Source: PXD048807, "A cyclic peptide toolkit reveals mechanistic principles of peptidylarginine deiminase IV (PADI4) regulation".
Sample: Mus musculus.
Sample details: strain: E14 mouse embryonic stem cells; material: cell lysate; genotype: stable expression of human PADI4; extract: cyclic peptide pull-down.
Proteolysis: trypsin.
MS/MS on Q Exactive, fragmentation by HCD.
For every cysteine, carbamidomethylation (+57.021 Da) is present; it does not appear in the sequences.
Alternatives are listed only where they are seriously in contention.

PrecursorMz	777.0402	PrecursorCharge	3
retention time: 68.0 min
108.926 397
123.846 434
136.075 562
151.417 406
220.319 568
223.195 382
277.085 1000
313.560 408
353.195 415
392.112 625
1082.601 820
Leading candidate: M(ox)EDPICENEILETLHAIASK
ID confidence: low, 60%
Annotated peaks:
277.085 b_2
392.112 b_3
1082.601 y_10